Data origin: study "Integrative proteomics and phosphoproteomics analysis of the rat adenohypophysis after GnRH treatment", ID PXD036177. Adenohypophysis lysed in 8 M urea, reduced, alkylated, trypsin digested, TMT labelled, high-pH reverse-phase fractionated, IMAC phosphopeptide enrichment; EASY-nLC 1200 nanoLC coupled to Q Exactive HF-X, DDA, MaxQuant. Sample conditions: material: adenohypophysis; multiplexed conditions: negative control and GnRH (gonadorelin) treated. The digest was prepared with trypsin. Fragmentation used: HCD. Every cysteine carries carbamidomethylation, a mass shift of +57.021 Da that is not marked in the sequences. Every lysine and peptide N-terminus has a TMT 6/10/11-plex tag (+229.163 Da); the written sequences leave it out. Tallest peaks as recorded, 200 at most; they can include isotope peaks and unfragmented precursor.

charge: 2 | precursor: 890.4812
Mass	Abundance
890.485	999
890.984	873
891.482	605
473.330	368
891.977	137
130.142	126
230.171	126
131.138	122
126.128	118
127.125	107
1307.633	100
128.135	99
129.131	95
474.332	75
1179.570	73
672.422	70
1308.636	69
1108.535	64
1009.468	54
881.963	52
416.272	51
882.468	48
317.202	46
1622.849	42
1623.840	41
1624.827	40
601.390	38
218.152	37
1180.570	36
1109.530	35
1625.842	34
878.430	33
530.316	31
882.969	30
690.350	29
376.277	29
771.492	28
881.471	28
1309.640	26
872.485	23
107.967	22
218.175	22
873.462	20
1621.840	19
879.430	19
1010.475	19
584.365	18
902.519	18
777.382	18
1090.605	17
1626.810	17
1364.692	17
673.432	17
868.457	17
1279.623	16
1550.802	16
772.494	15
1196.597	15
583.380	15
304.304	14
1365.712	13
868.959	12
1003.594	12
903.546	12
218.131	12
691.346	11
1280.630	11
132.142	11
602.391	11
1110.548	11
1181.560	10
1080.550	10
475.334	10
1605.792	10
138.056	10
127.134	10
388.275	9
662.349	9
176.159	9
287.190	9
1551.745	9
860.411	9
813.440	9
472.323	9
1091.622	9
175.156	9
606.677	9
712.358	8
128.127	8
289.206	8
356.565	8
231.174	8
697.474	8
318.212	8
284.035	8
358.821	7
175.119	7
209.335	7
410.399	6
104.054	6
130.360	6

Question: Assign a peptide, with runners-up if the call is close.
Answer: SVNCSTMVAQPK
Posterior probability: 99%
Other contenders: none found

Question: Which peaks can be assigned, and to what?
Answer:
104.054,M immonium
126.128,reporter ion
127.125,reporter ion
127.134,reporter ion
128.127,reporter ion
128.135,reporter ion
129.131,reporter ion
130.142,reporter ion
131.138,reporter ion
132.142,reporter ion 13C
230.171,whole tag
231.174,whole tag 13C
289.206,a1
317.202,b1
376.277,y1
388.275,a2
416.272,b2
473.330,y2
474.332,y2 13C
475.334,y2 13C2
530.316,b3
583.380,y3-H2O
584.365,y3-NH3
601.390,y3
602.391,y3 13C
662.349,a4
672.422,y4
690.350,b4
771.492,y5
772.494,y5 13C
777.382,b5
860.411,b6-H2O
878.430,b6
879.430,b6 13C
881.471,parent-H2O²⁺
881.963,parent-NH3²⁺
882.468,parent-NH3²⁺ 13C
882.969,parent-NH3²⁺ 13C2
890.485,parent²⁺
890.984,parent²⁺ 13C
891.482,parent²⁺ 13C2
891.977,parent²⁺ 13C3
1003.594,y7
1009.468,b7
1010.475,b7 13C
1090.605,y8
1108.535,b8
1109.530,b8 13C
1179.570,b9
1180.570,b9 13C
1307.633,b10
1308.636,b10 13C
1309.640,b10 13C2
1364.692,y10

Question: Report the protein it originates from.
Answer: Septin (Septin7, A2VCW8), residues 14 to 25.

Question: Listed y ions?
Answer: y1, y2, y3, y4, y5, y7, y8 and y10.

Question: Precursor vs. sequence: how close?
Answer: Compared with the calculated m/z (890.4785), the error amounts to +3.0 ppm.